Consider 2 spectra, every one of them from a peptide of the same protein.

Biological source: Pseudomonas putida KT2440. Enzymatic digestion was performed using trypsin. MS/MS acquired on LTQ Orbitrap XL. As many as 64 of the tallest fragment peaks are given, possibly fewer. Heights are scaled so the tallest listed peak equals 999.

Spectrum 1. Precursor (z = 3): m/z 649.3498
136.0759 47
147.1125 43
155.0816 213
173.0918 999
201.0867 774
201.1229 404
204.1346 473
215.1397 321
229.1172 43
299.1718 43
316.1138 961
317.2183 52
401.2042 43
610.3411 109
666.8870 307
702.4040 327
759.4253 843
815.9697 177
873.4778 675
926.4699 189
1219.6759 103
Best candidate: AEDINALEQIRVNYLGK (prob. 99%)
Annotated peaks: [(173.0918, "a2"), (316.1138, "b3"), (759.4253, "y13 2+"), (201.0867, "b2"), (873.4778, "y15 2+"), (204.1346, "y2"), (201.1229, "internal DI-CO"), (702.4040, "y12 2+"), (666.8870, "y11 2+"), (815.9697, "y14 2+"), (610.3411, "y10 2+"), (1219.6759, "y10"), (317.2183, "y3"), (136.0759, "Y immonium"), (229.1172, "internal DI"), (147.1125, "y1"), (299.1718, "internal INA")]

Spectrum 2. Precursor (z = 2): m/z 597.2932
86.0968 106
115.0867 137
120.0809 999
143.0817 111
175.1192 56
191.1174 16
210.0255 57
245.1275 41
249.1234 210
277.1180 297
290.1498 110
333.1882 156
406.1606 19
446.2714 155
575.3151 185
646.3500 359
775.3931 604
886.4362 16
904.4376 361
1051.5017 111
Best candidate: AAFEEAELSAR (prob. 99%)
Annotated peaks: [(120.0809, "F immonium"), (775.3931, "y7"), (904.4376, "y8"), (646.3500, "y6"), (277.1180, "internal FE"), (249.1234, "internal FE-CO"), (575.3151, "y5"), (333.1882, "y3"), (446.2714, "y4"), (115.0867, "a2"), (143.0817, "b2"), (1051.5017, "y9"), (290.1498, "b3"), (86.0968, "L/I immonium"), (175.1192, "y1"), (406.1606, "internal FEE")]

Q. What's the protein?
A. Phenylalanine--tRNA ligase alpha subunit (pheS, Q88K23).

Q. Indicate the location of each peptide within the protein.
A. AEDINALEQIRVNYLGK (18-34), AAFEEAELSAR (76-86).

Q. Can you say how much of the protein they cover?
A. Out of 338 residues, 28; that is 8%.